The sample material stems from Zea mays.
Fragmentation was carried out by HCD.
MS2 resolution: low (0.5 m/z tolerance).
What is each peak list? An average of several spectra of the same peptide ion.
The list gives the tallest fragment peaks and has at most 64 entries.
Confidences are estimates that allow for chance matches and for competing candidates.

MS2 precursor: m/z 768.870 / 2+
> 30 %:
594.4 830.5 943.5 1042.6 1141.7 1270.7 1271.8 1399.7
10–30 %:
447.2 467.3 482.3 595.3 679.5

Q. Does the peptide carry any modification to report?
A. Negative.

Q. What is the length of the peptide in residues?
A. Residues: 13.

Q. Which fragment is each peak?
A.
482.3: y4
830.5: y7 +GQY
943.5: y8 +I
1042.6: y9 +V
1141.7: y10 +V
1270.7: y11 +E
1399.7: y12 +E
594.4: b5
447.2: b8++ +IGQ
467.3: a4
679.5: a6
595.3: b5 isotope
1271.8: y11 isotope

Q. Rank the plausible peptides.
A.
  HEEVVIGQYDGYK (confidence 99%)

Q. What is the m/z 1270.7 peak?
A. The annotation at m/z 1270.7 is y11, which stands for the last 11 residues (EVVIGQYDGYK), charge 1+.

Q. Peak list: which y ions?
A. y4, y7, y8, y9, y10, y11 and y12.

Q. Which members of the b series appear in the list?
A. b5 and b8.